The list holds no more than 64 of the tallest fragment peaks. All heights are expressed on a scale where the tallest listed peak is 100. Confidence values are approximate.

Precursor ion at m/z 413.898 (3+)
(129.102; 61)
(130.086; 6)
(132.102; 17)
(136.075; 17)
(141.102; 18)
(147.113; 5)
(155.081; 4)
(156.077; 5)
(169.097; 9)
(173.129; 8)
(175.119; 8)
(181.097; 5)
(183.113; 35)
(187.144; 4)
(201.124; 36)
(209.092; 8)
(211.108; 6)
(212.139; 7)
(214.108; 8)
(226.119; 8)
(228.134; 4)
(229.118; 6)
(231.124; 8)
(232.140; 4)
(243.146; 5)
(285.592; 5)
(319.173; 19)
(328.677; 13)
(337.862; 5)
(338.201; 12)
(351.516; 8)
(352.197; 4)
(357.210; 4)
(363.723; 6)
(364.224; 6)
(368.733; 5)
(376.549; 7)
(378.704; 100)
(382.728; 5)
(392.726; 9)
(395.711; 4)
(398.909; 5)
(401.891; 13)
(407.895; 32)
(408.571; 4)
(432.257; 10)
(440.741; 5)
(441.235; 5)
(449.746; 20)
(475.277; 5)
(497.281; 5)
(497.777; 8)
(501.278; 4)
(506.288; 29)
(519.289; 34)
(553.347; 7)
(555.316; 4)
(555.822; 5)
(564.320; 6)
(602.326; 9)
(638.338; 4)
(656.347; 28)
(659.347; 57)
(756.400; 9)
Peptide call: EVLNKHSLSGR (prob. 99%)
Elemental formula: C52H90N18O17 | Matched intensity: 37% | Cleavages seen: 10 of 10 | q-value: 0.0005 | Precursor neutral mass: 1238.672 Da
Labelled peaks: y1 175.12 | a2 201.12 | b2-H2O 211.11 | b2 229.12 | y2 232.14 | y3 319.17 | y6++ 328.68 | y9+++ 337.86 | b6-H2O++ 352.20 | y7++ 392.73 | b7-H2O++ 395.71 | prec-H2O+++ 407.90 | y4 432.26 | y8-H2O++ 440.74 | y8-NH3++ 441.24 | y8++ 449.75 | y9-H2O++ 497.28 | y9-NH3++ 497.78 | y5-H2O 501.28 | y9++ 506.29 | y5 519.29 | y10++ 555.82 | y6-H2O 638.34 | y6 656.35

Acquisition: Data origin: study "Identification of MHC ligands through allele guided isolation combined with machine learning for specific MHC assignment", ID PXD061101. Sample origin: Homo sapiens. Experimental condition: strain: LP-1; material: cell line MHC class I immunopeptides; extract: 35% acetonitrile C18 elution. A protease was not used on the sample before the peptides were measured. The instrument was Q Exactive, and the fragmentation method was HCD.